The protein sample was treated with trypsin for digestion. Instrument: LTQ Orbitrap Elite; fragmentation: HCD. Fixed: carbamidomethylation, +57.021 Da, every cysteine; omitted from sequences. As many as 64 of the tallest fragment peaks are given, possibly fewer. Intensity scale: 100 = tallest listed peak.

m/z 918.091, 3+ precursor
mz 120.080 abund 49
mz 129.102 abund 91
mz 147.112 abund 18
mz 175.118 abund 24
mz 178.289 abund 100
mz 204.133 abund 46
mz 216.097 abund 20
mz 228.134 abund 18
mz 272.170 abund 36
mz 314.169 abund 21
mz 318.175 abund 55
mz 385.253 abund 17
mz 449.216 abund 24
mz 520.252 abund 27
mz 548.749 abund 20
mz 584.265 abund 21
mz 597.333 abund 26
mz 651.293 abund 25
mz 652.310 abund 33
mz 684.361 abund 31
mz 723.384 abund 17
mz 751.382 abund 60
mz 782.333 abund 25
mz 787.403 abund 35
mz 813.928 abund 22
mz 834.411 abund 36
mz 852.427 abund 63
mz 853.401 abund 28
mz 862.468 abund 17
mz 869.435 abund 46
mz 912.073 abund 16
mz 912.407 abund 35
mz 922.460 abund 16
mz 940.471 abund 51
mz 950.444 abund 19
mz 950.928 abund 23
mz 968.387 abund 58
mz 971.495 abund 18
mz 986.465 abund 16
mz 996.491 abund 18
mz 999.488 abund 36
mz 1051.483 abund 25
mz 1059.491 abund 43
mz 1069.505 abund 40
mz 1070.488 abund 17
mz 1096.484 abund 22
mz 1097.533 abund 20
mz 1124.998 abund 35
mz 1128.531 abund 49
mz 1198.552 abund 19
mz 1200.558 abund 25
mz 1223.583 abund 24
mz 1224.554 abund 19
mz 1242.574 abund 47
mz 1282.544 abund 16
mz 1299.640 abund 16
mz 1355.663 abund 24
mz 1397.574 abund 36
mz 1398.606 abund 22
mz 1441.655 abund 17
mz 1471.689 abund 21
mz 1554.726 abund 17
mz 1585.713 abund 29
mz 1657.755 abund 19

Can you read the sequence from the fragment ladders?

The precursor at m/z 918.091 with charge 3+ has a neutral mass of 2751.251 Da.

y ladder from the C-terminus, baseline water + proton = 19.018:
y1 147.112: +128.094 = K
y2 204.133: +57.021 = G
y3 318.175: +114.042 = N
y4 449.216: +131.041 = M
y5 520.252: +71.036 = A
y6 651.293: +131.041 = M
y7 782.333: +131.040 = M
y9 968.387: +186.054 = possibly A + D, or E + G (order not shown)
y10 1096.484: +128.097 = K
y ion 1282.544: +186.060 = possibly W, or A + D, or E + G (order not shown)
y ion 1397.574: +115.030 = D
MH+ exceeds the last y ion by 1354.68, corresponding to an unread stretch

b ions, from the N-terminus, starting at a proton (1.007):
b ion 652.310: +651.303 = an unread stretch
b ion 751.382: +99.072 = V
b ion 852.427: +101.045 = T
b ion 999.488: +147.061 = F
b ion 1128.531: +129.043 = E
b ion 1242.574: +114.043 = N
b ion 1355.663: +113.089 = L/I
b ion 1585.713: +230.050 = perhaps D + D

b 1585.713 plus y 1282.544 differs from the neutral mass plus two protons by 114.99 = D
b 1585.713 plus y 1096.484 differs from the neutral mass plus two protons by 71.07 = A

That gives <gap 651.303>VTFENLDDAK<gap 186.054>MMAMNGK; these steps do not settle the rest. Mass does not tell L from I, so L stands for either.

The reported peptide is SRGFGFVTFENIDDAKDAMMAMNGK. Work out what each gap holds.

The gap of 651.303 is SRGFGF, calculated 651.313.
The gap of 186.054 is DA, calculated 186.064.
Its calculated mass is 2751.245 Da, and the precursor gives 2751.251.

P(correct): 99%
Annotated peaks: 129.10 is y1-H2O; 852.43 is b8; 751.38 is b7; 968.39 is y9; 318.18 is y3; 120.08 is Imm-F; 1128.53 is b10; 1242.57 is b11; 204.13 is y2; 834.41 is b8-H2O; 999.49 is b9; 1397.57 is y13; 912.41 is p-NH3^3; 652.31 is b6; 1585.71 is b14; 520.25 is y5; 651.29 is y6; 782.33 is y7; 1051.48 is b19^2; 1355.66 is b12; 449.22 is y4; 950.93 is y17^2; 1096.48 is y10; 584.27 is y11^2; 548.75 is y10^2; 950.44 is b17^2; 1224.55 is b11-H2O; 147.11 is y1; 228.13 is internal-NI; 723.38 is a7; 1282.54 is y12; 912.07 is p-H2O^3